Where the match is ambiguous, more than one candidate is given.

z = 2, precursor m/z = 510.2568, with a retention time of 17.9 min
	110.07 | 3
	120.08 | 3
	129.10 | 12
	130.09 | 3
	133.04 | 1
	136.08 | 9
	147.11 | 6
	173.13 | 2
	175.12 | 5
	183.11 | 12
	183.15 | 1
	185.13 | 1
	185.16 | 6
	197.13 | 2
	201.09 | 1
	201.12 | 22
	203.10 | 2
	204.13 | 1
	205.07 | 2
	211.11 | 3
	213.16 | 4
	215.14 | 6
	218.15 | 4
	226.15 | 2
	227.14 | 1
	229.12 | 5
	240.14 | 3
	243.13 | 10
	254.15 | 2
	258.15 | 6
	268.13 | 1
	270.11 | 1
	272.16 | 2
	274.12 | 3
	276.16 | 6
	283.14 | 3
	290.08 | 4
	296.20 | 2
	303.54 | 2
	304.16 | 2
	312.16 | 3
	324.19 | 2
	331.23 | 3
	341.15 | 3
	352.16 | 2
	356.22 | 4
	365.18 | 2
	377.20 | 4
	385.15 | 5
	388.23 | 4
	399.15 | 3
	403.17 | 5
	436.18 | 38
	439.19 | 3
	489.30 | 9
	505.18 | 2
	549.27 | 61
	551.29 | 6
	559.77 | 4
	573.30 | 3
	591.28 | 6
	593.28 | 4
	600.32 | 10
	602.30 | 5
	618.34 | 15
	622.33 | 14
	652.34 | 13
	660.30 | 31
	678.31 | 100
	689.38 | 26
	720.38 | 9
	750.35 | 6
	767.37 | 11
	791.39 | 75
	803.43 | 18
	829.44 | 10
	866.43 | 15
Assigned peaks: 147.11 y1 +K, 276.16 y2 +E, 436.18 y3 +C[Carbamidomethyl], 549.27 y4 +L, 678.31 y5 +E, 791.39 y6 +I, 229.12 b2 +EV, 129.10 y1-H2O, 130.09 y1-NH3, 258.15 y2-H2O, 660.30 y5-H2O, 211.11 b2-H2O, 324.19 b3-H2O, 201.12 a2, 185.16 int VI-CO, 213.16 int VI, 215.14 int IE-CO, 243.13 int IE, 274.12 int LC[Carbamidomethyl], 290.08 int C[Carbamidomethyl]E, 356.22 int IEL, 385.15 int ELC[Carbamidomethyl]-H2O, 403.17 int ELC[Carbamidomethyl], 133.04 C(cam) immonium
Best match: EVIELC[Carbamidomethyl]EK
ID confidence: 0.99
Also possible: none close
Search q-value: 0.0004; Source protein: NmrA-like domain-containing protein (CHLRE_02g142146v5, A8JDK2); Protein's organism: Chlamydomonas reinhardtii; Precursor neutral mass: 1018.499 Da

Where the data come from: Sample origin: Chlamydomonas reinhardtii. The study examines how UV-B exposure changes the proteome of the green alga Chlamydomonas reinhardtii, with attention to photoprotection and light-harvesting complex proteins. Cells were exposed to UV-B or kept under a UV-B-blocking filter, both under dim white light, for 16 h, in three biological replicates each. Sample details: material: cells, membrane-enriched pellet; treatment: UV-B; time: 16 h; medium: High Salt Medium. The digestion used trypsin. Recorded on Q Exactive HF.